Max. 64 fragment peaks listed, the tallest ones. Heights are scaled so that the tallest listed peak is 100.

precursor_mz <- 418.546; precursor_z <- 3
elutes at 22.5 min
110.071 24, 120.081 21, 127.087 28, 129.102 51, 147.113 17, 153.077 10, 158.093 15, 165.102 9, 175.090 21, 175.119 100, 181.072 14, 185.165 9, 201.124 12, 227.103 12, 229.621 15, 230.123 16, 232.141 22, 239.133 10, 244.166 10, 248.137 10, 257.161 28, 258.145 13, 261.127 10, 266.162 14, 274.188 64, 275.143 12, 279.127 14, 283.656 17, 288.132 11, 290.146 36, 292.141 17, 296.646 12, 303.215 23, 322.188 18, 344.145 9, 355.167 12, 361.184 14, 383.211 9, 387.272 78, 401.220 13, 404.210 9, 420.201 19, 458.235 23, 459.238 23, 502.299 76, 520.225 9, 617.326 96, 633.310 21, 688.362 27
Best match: (carb)-HHRYDDLVR
Match confidence: 0.90
Theoretical neutral mass: 1252.6061 Da | Explained intensity: 44% | Observed mass: 1252.616 Da | Stretches of unproven order: H2-Y4
Interpreted peaks: imm. H (110.071); a1 (153.077); y1-NH3 (158.093); y1 (175.119); b1 (181.072); y2-NH3 (257.161); y2 (274.188); internal DDL (344.145); y3 (387.272); y4 (502.299); y5 (617.326)

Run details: Sample source (organism): Homo sapiens. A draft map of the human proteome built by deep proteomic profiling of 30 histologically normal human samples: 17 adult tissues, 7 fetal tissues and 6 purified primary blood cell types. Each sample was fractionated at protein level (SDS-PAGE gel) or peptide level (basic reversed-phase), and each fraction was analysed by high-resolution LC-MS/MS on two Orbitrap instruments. The peptides result from digestion with trypsin. Spectra were acquired by HCD fragmentation.